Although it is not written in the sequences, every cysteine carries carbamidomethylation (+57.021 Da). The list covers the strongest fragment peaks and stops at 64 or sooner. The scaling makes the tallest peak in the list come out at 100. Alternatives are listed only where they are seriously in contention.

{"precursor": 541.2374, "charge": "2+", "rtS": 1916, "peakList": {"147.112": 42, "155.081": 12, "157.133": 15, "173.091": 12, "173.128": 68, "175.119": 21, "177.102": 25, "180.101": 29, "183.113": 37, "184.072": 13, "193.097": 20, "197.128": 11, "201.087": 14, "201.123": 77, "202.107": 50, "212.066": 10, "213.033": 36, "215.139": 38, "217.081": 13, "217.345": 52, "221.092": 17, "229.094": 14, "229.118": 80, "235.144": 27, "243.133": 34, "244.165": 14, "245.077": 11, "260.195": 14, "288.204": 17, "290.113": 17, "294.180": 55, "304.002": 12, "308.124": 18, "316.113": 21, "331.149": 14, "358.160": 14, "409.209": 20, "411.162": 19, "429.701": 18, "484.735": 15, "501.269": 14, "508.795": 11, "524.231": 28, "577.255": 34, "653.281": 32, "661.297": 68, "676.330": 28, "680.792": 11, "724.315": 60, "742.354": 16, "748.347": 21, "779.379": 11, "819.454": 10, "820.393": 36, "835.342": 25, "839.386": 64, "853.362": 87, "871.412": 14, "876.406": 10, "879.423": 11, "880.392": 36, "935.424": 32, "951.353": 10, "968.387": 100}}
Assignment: LDEAEDDFK, 99%
Chemical formula: C46H68N10O20; Theoretical neutral mass: 1080.4611 Da; Mass error: -0.8 ppm; Intensity explained: 36%; Bonds covered: 8 of 8; From protein: DnaJ homolog subfamily C member 3 (DNAJC3, Q27968); Location: 121-129; Neutral mass: 1080.460 Da
Peak identities: {"y8": 968.387, "y7": 853.362, "b2": 229.118, "a2": 201.123, "y6": 724.315, "y2": 294.180, "y1": 147.112, "y5": 653.281, "y4": 524.231, "y7-H2O": 835.342, "internal-DEA": 316.113, "y3": 409.209, "b3": 358.160, "y8-NH3": 951.353}

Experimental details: Organism(s): Bos taurus. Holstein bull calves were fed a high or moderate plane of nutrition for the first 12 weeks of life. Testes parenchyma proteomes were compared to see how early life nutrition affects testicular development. Experimental condition: material: testes parenchyma. Cleaved with trypsin. Instrument: Q Exactive; fragmentation: HCD.